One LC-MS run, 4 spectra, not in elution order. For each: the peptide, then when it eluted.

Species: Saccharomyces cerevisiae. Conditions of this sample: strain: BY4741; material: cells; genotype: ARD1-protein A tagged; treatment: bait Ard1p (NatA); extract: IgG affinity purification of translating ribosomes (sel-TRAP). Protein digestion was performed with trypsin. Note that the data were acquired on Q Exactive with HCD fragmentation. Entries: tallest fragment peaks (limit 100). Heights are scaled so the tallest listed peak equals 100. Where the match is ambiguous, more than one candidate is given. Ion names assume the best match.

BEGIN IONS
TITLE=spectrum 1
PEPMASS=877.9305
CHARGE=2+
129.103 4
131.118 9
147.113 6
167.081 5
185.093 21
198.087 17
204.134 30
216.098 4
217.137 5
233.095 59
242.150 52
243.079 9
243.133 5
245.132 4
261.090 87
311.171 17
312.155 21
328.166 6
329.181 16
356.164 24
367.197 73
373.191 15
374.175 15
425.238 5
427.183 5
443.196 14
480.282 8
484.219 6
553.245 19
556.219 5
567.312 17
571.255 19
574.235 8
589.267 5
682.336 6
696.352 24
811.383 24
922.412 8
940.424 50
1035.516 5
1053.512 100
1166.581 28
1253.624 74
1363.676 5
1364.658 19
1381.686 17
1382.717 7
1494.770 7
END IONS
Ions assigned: 147.113 = y1, 204.134 = y2, 367.197 = y3, 480.282 = y4, 567.312 = y5, 696.352 = y6, 811.383 = y7, 940.424 = y8, 1053.512 = y9, 1253.624 = y11, 1381.686 = y12, 1494.770 = y13, 261.090 = b2, 374.175 = b3, 589.267 = b5, 129.103 = y1-H2O, 922.412 = y8-H2O, 1363.676 = y12-H2O, 1364.658 = y12-NH3, 682.336 = y12-H2O^2+, 243.079 = b2-H2O, 356.164 = b3-H2O, 484.219 = b4-H2O, 571.255 = b5-H2O, 233.095 = a2, 198.087 = QS-H2O internal, 216.098 = QS internal, 217.137 = ML-CO internal, 242.150 = LQ internal, 243.133 = IE internal, 245.132 = ML internal, 311.171 = LQS-H2O internal, 329.181 = LQS internal, 373.191 = MLQ internal
ID: EMLQSIIEDESIYGK [99%]
RT: 60.9 min

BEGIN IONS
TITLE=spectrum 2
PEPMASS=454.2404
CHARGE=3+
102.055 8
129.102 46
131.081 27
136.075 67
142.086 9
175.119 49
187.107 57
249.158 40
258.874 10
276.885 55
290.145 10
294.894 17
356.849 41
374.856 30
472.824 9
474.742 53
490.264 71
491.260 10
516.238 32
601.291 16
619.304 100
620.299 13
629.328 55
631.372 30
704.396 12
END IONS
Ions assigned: 175.119 = y1, 290.145 = y2, 490.264 = y4, 619.304 = y5, 516.238 = b5, 629.328 = b6, 601.291 = y5-H2O, 131.081 = a2, 102.055 = imm(E)
ID: SANKDIIESLDR [99%]
RT: 28.6 min

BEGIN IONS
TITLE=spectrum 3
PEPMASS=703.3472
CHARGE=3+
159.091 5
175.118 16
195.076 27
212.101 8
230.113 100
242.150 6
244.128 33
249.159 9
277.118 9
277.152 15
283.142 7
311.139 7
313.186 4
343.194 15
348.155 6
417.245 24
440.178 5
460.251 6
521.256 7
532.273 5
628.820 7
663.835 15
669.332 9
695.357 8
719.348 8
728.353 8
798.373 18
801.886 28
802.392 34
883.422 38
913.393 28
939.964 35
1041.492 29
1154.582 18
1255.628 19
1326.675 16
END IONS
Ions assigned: 175.118 = y1, 417.245 = y3, 532.273 = y4, 669.332 = y5, 798.373 = y6, 913.393 = y7, 1041.492 = y8, 521.256 = y8^2+, 1154.582 = y9, 1255.628 = y10, 1326.675 = y11, 663.835 = y11^2+, 728.353 = y12^2+, 801.886 = y13^2+, 883.422 = y14^2+, 939.964 = y15^2+, 230.113 = b2, 343.194 = b3, 719.348 = y12-H2O^2+, 212.101 = b2-H2O, 242.150 = QL internal, 244.128 = KD internal, 249.159 = LY-CO internal, 277.118 = FE internal, 277.152 = LY internal, 283.142 = YF-CO internal, 311.139 = YF internal, 348.155 = FEA internal, 440.178 = YFE internal, 802.392 = y13^2+ 13C
ID: TQLYFEATLKDEHDLER [99%]
RT: 40.2 min

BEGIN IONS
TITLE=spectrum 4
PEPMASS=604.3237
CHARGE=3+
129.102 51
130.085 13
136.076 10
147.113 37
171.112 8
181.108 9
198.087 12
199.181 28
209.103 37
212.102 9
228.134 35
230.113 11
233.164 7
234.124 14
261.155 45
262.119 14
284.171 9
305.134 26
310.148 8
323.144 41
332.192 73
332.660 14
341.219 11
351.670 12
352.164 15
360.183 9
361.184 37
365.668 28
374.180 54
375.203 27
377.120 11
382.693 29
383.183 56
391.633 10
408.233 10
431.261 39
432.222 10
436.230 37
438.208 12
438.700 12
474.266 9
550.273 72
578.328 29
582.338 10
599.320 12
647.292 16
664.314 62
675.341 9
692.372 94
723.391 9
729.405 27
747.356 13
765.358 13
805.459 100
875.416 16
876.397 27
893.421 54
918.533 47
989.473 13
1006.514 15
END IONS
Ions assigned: 147.113 = y1, 261.155 = y2, 332.192 = y3, 431.261 = y4, 578.328 = y5, 692.372 = y6, 805.459 = y7, 918.533 = y8, 209.103 = b2, 323.144 = b3, 436.230 = b4, 550.273 = b5, 664.314 = b6, 332.660 = b6^2+, 765.358 = b7, 383.183 = b7^2+, 893.421 = b8, 1006.514 = b9, 129.102 = y1-H2O, 130.085 = y1-NH3, 675.341 = y6-NH3, 305.134 = b3-H2O, 647.292 = b6-NH3, 747.356 = b7-H2O, 374.180 = b7-H2O^2+, 875.416 = b8-H2O, 876.397 = b8-NH3, 438.208 = b8-H2O^2+, 438.700 = b8-NH3^2+, 989.473 = b9-NH3, 181.108 = a2, 408.233 = a4, 171.112 = VA internal, 212.102 = TQ-H2O internal, 228.134 = NL internal, 230.113 = TQ internal, 234.124 = NF-CO internal, 262.119 = NF internal, 341.219 = IIN internal, 361.184 = NFV internal, 375.203 = INF internal, 432.222 = NFVA internal
ID: HANLNNTQIINFVANK [99%]
RT: 40.0 min